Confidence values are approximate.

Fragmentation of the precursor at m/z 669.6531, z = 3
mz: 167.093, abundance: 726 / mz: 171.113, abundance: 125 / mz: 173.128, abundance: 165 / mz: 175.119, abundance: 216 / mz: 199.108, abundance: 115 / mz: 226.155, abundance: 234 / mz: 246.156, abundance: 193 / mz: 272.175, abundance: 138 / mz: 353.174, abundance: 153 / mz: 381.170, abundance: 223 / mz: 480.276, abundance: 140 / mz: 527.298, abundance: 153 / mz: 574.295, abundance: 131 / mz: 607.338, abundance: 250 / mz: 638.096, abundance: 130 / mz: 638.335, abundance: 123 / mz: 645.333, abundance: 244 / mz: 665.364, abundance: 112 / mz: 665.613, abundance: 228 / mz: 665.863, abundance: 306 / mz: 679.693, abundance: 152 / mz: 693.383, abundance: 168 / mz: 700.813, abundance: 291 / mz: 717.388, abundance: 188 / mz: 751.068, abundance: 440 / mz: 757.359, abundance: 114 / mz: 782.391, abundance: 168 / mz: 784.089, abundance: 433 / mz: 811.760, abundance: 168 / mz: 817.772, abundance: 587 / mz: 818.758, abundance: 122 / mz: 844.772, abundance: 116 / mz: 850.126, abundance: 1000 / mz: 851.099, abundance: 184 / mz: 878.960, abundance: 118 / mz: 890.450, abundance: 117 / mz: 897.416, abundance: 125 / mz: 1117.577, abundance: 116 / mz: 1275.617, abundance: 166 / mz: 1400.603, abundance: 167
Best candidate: H(cam)WILPQDYDHAQAEAR (40%); else (cam)-HWILPQDYDHAQAEAR (35%)
Positional isomers that this scan does not fully resolve.
Neutral mass: 2005.937 Da
Labelled peaks (top candidate): a1 (167.093), y1 (175.119), y2 (246.156), a2 (353.174), b2 (381.170), y5 (574.295), b4 (607.338), y6 (645.333), y12^2 (700.813), y13^2 (757.359), y7 (782.391), y8 (897.416), y12 (1400.603)

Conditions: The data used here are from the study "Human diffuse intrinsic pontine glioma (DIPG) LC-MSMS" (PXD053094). Source species: Homo sapiens. Whole-cell lysates of DIPG cells immunoprecipitated with anti-Flag affinity gel, eluates run on SDS-PAGE, Coomassie-stained bands excised, in-gel digested and analysed by LC-MS/MS on a Q Exactive HF; database search against human UniProt at 1% FDR. The sample: material: anti-Flag immunoprecipitate from whole-cell lysate; extract: Flag affinity pull-down, SDS-PAGE gel bands. Cleaved with trypsin. Run on Q Exactive HF, fragmented with HCD.